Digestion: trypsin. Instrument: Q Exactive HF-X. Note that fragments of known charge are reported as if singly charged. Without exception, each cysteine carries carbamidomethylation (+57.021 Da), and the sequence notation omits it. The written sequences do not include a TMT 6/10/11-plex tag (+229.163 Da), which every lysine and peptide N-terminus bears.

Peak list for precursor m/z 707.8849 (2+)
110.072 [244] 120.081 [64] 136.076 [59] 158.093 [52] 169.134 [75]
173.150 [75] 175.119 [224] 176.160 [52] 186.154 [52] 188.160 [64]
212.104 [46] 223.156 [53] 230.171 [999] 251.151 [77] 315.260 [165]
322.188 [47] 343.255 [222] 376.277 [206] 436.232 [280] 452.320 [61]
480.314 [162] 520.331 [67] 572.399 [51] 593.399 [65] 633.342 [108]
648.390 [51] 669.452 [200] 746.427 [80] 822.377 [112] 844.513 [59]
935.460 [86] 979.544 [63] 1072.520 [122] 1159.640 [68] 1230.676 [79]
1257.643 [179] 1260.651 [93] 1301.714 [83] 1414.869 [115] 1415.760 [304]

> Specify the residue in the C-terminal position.
Arginine (R)

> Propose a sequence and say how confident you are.
LHLSSPDNFR
Confidence: secure, 99%

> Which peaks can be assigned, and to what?
* 110.072 = immonium H
* 120.081 = immonium F
* 158.093 = y1-NH3
* 175.119 = y1
* 230.171 = whole tag
* 315.260 = a1
* 322.188 = y2
* 343.255 = b1
* 436.232 = y3
* 452.320 = a2
* 480.314 = b2
* 593.399 = b3
* 822.377 = y7
* 935.460 = y8
* 979.544 = b7
* 1072.520 = y9

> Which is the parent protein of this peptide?
Unconventional myosin-VI (MYO6, Q9UM54), residues 263 to 272.

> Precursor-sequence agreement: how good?
With a calculated m/z of 707.8857, the error comes to -1.1 ppm.

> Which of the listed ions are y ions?
y1, y2, y3, y7, y8 and y9.

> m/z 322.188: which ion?
Ion: y2. m/z: 322.188. Corresponds to the last 2 residues (FR), charge 1+.